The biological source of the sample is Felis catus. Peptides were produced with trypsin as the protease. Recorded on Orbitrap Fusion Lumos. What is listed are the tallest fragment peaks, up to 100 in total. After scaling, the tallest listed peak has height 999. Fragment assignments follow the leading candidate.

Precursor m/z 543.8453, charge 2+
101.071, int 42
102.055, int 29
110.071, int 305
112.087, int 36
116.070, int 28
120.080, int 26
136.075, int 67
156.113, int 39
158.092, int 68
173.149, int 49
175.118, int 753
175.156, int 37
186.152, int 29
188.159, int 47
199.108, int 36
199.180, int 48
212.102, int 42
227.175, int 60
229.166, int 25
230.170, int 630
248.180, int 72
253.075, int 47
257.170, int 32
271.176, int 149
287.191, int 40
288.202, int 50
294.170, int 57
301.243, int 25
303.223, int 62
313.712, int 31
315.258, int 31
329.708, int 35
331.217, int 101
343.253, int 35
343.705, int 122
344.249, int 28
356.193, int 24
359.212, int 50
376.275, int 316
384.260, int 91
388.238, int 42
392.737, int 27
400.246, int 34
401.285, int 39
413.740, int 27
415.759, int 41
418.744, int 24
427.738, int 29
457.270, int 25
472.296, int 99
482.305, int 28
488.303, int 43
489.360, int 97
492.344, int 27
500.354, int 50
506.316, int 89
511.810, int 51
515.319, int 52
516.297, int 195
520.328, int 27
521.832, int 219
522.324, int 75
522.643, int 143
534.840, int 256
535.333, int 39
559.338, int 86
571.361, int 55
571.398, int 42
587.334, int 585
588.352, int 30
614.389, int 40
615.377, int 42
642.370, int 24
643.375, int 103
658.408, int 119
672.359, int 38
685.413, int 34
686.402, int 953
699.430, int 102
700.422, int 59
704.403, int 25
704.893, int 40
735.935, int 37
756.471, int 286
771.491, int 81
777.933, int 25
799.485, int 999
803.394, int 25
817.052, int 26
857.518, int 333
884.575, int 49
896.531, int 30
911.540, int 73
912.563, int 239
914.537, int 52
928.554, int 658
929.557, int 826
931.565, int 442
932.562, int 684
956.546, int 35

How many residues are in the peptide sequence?
A total of 8 residues.

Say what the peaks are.
799.485: b6, 686.402: b5, 175.118: y1, 230.170: intact tag, 587.334: b4, 756.471: y7, 534.840: prec-H2O++, 912.563: b7, 516.297: b3, 271.176: y2-NH3, 658.408: a5, 331.217: b1, 384.260: y3-NH3, 559.338: a4, 771.491: a6, 158.092: y1-NH3, 303.223: a1, 288.202: y2, 500.354: y4, 884.575: a7, 488.303: a3, 101.071: imm. Q, 388.238: b2, 401.285: y3, 535.333: prec-NH3++, 112.087: imm. R-NH3, 356.193: internal GQAV

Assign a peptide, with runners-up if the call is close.
(tmt)-TGQAVLIR, probability 0.99